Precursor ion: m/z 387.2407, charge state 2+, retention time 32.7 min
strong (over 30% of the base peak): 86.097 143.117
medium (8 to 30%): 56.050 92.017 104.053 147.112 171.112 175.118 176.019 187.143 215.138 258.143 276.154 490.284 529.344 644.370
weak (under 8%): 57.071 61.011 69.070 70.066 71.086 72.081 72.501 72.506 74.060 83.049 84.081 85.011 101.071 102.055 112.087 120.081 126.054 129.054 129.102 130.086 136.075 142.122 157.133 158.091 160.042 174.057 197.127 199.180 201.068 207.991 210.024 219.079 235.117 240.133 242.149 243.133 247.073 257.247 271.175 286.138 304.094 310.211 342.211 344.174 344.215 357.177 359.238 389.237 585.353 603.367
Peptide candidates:
1. GLITIEK (prob. 99%)
Theoretical neutral mass: 772.4695 Da; Precursor error: -3.4 ppm; Matched intensity: 61%; Bond coverage: 5 of 6; Organism: Nitrospira moscoviensis; Measured neutral mass: 772.467 Da; Residues the ladder does not order: G1-L2
Assigned peaks:
147.112: y1
276.154: y2
389.237: y3
490.284: y4
603.367: y5
171.112: b2
129.102: y1-H2O
130.086: y1-NH3
258.143: y2-H2O
585.353: y5-H2O
143.117: a2
187.143: int(IT-CO)
197.127: int(IT-H2O)
215.138: int(IT)
243.133: int(IE)
74.060: immonium T
84.081: immonium K-NH3
86.097: immonium L/I
102.055: immonium E
Probable second peptide in the scan: MDGLAIR/2 at m/z 388.21, with y1 175.118, b2 247.073, b3 304.094, y3 359.238, y5 529.344, y6 644.370

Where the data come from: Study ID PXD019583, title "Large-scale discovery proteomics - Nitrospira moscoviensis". The sample is from Nitrospira moscoviensis. The sample: run type: fraction series; strain: M-1; genome: NZ_CP011801.1; material: cells; medium: NOB mineral salts medium with nitrite; setting: membrane bioreactor, steady state; extract: soluble protein fraction, high pH reversed-phase fractionated; fraction: high pH fraction 3. Protease: trypsin. Measured on Q Exactive.